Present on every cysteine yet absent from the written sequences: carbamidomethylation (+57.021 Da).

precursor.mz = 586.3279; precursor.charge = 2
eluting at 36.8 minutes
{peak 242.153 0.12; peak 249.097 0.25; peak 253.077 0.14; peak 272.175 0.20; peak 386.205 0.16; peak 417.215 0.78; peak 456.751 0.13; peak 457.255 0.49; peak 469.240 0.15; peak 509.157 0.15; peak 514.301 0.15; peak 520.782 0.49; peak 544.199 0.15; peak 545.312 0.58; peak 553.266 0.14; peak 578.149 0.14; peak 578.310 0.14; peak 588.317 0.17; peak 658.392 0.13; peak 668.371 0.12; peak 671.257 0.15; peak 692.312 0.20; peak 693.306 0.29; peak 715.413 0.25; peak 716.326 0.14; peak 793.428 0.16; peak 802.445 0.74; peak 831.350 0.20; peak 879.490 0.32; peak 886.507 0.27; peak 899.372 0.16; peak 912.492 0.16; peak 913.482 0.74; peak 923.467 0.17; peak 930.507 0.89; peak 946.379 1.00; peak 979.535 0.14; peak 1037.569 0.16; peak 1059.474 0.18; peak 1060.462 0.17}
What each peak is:
ion	m/z
y_4	417.22
y_5 +K	545.31
y_6 +I	658.39
y_7 +G	715.41
y_8 +S	802.45
y_9 +Q	930.51
b_2 +LQ	242.15
y_9-H2O	912.49
y_9-NH3	913.48
y_9-H2O++	456.75
y_10-H2O++	520.78
int(QSGI)	386.21
Top hit: LQQSGIKPGPF (confidence 99%)
Modified residues: none; Elemental formula: C54H86N14O15; Calculated monoisotopic mass: 1170.6397 Da; Error: +1.3 ppm; Share of listed intensity explained: 46%; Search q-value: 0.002; Neutral mass: 1170.641 Da; Order not shown by the fragments: L1-Q2, P8-F11

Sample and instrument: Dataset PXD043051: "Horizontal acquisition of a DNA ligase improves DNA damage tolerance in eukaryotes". Sample organism: Adineta vaga. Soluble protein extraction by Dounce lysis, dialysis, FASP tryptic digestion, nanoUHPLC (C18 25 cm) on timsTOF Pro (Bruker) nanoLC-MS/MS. Enzymatic digestion was performed using trypsin. The experiment used timsTOF Pro as its mass spectrometer.